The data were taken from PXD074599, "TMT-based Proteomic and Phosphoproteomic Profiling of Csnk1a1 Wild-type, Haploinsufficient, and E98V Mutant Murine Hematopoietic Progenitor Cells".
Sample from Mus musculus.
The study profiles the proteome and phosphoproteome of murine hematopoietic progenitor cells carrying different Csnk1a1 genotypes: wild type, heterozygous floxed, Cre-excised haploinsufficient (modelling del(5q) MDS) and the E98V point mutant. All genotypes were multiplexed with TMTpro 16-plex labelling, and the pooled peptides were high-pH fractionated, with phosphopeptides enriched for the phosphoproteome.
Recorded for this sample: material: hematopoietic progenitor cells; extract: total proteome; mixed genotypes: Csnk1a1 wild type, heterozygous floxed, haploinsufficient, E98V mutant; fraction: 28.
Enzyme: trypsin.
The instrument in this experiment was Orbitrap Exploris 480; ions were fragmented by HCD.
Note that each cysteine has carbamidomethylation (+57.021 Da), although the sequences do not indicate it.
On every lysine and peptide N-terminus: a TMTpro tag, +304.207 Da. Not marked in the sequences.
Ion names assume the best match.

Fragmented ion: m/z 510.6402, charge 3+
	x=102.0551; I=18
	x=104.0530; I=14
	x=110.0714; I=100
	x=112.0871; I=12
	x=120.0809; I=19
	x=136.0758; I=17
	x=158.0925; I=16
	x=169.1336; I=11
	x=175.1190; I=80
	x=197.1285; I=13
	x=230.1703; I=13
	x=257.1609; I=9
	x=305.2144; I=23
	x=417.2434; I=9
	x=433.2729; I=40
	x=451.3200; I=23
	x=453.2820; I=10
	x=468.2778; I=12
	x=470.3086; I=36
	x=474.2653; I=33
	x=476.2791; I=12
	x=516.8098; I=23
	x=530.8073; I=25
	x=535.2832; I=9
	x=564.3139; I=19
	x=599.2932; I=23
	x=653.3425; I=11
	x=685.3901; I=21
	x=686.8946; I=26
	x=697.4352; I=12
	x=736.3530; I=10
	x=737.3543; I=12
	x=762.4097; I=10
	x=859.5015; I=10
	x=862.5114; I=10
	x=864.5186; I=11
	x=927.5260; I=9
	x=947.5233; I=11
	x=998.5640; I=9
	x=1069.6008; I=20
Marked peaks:
  175.12 y1 +R
  470.31 y4 +PVV
  697.44 y6 +NI
  927.53 y8 +TE
  998.56 y9 +A
  1069.60 y10 +A
  417.24 b5++
  947.52 b6 +N
  474.27 b6++
  530.81 b7++ +I
  158.09 y1-NH3
  257.16 y2-NH3
  453.28 y4-NH3
  102.06 imm. E
  112.09 imm. R-NH3
  305.21 intact tag
Peptide call: RAATENIPVVR
Match probability: 0.99
Alternatives: -
Formula: C60[13C]7H117N19[15N]2O19
Monoisotopic mass: 1528.9010 Da
Precursor error: -1.5 ppm
Backbone bonds with an ion: 7 of 10
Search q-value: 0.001
Protein match: Parafibromin (Cdc73, Q8JZM7)
Position in protein: 77-87
Organism: Mus musculus
Measured neutral mass: 1528.899 Da